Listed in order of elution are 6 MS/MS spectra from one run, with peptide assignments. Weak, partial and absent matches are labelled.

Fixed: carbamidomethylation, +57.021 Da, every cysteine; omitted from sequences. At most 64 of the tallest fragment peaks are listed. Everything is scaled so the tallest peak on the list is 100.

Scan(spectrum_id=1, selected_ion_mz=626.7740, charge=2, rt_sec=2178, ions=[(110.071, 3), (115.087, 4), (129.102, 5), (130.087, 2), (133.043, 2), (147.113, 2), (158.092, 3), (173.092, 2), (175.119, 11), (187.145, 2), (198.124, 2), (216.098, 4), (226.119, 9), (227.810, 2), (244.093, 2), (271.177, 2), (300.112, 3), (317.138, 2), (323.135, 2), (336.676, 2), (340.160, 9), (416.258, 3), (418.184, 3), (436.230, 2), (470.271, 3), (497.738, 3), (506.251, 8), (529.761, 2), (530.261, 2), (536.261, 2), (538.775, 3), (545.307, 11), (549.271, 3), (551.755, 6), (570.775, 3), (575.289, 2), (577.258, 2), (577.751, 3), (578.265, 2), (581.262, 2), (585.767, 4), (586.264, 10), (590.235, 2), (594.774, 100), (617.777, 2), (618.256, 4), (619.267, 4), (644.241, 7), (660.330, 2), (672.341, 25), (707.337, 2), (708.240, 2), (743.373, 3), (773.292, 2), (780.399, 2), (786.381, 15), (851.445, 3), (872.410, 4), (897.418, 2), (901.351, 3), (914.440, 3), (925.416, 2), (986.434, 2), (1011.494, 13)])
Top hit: CREM[Oxidation]DEQIR [0.90]
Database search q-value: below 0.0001
Precursor neutral mass: 1251.533 Da
What each peak is:
a1: 133.043
y1-NH3: 158.092
y1: 175.119
y2-NH3: 271.177
b2-NH3: 300.112
b2: 317.138
y3: 416.258
a3: 418.184
y4: 545.307
precursor-CH4SO++: 594.774
precursor-H2O++: 617.777
precursor-NH3++: 618.256
b5-CH4SO: 644.241
y5: 660.330
b5: 708.240
b6-CH4SO: 773.292
y7-CH4SO: 872.410
b7-CH4SO: 901.351

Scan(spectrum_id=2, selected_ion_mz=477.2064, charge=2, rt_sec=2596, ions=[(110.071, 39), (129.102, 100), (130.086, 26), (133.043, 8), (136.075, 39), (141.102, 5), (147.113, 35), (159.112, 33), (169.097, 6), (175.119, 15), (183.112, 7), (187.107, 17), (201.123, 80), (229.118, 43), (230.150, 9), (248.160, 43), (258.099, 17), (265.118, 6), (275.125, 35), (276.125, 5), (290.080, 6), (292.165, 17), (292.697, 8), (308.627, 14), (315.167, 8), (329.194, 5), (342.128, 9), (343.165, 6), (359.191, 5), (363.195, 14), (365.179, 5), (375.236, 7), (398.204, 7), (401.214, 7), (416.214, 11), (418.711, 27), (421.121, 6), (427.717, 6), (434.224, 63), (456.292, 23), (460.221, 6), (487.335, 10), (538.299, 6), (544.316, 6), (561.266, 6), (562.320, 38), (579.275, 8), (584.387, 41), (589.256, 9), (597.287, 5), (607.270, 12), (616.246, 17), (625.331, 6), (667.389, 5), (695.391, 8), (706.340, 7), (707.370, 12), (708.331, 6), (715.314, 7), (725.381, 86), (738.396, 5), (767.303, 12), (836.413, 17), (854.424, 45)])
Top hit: SVCEMAEK [0.85]
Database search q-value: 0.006
Precursor neutral mass: 952.398 Da
What each peak is:
y1-H2O: 129.102
y1-NH3: 130.086
imm C(cam): 133.043
y1: 147.113
a2: 159.112
b2-H2O: 169.097
b2: 187.107
y4-H2O: 460.221
y5-H2O: 589.256
y5: 607.270
y6: 767.303
Likely co-fragmented peptide: HHPEDVEPALRK (3+, m/z 476.58): b2 275.125, y4 487.335, y5 584.387, b5 616.246, b6 715.314

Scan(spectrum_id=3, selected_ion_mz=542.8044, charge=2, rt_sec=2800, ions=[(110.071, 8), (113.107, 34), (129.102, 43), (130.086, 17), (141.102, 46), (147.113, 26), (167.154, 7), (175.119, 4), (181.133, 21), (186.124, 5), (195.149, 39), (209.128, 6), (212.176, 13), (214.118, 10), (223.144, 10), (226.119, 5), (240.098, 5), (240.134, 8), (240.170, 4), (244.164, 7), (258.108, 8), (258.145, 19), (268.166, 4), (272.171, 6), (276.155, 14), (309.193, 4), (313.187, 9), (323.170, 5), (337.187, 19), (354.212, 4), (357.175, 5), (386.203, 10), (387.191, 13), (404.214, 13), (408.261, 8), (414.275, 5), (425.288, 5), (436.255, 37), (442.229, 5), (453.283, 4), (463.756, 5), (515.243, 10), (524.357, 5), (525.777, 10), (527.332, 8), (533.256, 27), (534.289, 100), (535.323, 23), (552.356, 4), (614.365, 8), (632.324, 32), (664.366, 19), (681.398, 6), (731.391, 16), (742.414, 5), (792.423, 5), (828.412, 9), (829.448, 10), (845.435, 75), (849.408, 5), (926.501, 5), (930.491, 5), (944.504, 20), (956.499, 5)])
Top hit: KVQVPEEQK [0.60]; alternatively KVQPVEEQK [0.30]
These differ by one swap of neighbours.
Precursor neutral mass: 1083.594 Da
What each peak is, assuming the first:
y1-H2O: 129.102
y1-NH3: 130.086
y1: 147.113
y2-NH3: 258.145
b5-NH3++: 268.166
y3-H2O: 386.203
y3-NH3: 387.191
y3: 404.214
y4-H2O: 515.243
a5: 524.357
y4: 533.256
precursor-NH3++: 534.289
b5-NH3: 535.323
b5: 552.356
b6-NH3: 664.366
b6: 681.398
b7-H2O: 792.423
y8: 956.499

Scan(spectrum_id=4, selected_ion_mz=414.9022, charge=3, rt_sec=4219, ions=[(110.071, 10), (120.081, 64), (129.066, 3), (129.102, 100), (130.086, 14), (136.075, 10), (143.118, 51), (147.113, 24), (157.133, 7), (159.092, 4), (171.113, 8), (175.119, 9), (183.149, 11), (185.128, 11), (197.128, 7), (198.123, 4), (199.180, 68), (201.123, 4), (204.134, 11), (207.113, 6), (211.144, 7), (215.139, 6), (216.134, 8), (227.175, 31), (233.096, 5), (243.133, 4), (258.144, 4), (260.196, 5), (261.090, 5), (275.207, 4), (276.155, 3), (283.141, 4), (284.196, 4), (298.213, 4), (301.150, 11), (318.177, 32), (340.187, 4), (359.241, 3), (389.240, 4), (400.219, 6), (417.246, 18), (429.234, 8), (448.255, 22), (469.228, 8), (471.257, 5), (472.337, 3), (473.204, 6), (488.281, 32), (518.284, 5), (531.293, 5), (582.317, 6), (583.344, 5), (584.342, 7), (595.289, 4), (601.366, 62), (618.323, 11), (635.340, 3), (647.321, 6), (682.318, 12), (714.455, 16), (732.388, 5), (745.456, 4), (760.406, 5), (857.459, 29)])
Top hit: GLSKPLEELEK [0.99]
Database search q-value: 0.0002
Precursor neutral mass: 1241.685 Da
What each peak is:
y1-H2O: 129.102
y1-NH3: 130.086
a2: 143.118
y1: 147.113
b2: 171.113
b3: 258.144
y2: 276.155
y3: 389.240
y7++: 429.234
y4: 518.284
y5: 647.321
y6: 760.406
y7: 857.459

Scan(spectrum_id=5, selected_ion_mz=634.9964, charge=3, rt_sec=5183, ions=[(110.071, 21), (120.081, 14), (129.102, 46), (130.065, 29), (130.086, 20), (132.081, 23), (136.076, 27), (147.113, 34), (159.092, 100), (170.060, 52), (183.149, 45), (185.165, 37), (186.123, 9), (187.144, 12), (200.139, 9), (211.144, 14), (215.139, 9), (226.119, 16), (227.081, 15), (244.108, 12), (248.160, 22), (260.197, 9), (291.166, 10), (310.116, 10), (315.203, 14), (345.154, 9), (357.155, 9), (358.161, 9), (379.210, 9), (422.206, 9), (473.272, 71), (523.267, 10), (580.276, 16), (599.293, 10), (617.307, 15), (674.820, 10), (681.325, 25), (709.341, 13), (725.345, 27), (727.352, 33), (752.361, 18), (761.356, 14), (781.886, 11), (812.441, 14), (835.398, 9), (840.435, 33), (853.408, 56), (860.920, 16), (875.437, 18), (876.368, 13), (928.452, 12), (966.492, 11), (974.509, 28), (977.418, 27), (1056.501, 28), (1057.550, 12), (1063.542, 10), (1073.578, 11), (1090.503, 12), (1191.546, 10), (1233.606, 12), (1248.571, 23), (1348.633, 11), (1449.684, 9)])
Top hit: IQHGFSGIPITATGTMGSK [0.99]
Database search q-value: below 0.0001
Precursor neutral mass: 1901.967 Da
What each peak is:
imm H: 110.071
imm F: 120.081
y1-H2O: 129.102
y1-NH3: 130.086
y1: 147.113
y3: 291.166
b3: 379.210
y4: 422.206
y11-H2O++: 523.267
y6: 580.276
y7: 681.325
b7-H2O: 709.341
b7: 727.352
y8: 752.361
a8: 812.441
y9-H2O: 835.398
b8: 840.435
y9: 853.408
y10: 966.492
y11: 1063.542

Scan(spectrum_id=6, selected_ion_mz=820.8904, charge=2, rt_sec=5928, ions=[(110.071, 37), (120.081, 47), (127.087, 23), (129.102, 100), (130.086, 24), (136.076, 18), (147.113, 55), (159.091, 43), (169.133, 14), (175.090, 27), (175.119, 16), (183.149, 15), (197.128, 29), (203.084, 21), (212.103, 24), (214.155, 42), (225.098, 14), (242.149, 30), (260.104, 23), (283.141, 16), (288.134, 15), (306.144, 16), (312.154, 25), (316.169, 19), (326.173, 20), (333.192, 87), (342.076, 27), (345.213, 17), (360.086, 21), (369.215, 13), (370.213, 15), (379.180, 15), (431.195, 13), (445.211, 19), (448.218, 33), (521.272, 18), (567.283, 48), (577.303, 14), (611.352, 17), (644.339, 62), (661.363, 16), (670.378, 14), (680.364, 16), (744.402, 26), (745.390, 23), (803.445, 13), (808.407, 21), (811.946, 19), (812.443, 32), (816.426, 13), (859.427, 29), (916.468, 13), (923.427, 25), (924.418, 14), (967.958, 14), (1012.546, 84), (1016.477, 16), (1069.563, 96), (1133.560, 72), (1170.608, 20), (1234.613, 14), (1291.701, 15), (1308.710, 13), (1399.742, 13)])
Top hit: AMGFTPLDM[Oxidation]GSLASAR [0.99]
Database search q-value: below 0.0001
Precursor neutral mass: 1639.766 Da
What each peak is:
imm F: 120.081
a2: 175.090
y1: 175.119
b2: 203.084
b3: 260.104
internal-GFT-H2O: 288.134
internal-GFT: 306.144
internal-PLD: 326.173
y3: 333.192
y11++: 567.283
y7-NH3: 644.339
y7: 661.363
y8-CH4SO: 744.402
y8: 808.407
y9-CH4SO: 859.427
y9: 923.427
y11-CH4SO: 1069.563
y11: 1133.560
y12-CH4SO: 1170.608
y12: 1234.613

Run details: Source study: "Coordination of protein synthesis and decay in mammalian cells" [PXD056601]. The sample derives from Mus musculus. FASP digestion (TCEP reduction, iodoacetamide alkylation, trypsin/LysC), C18 StageTip desalting; nanoLC on 50 cm C18 column, 150 min gradient, Orbitrap Exploris 480, data-dependent HCD acquisition, label-free quantification. Proteolysis was carried out with trypsin. Data were collected with HCD fragmentation on Orbitrap Exploris 480.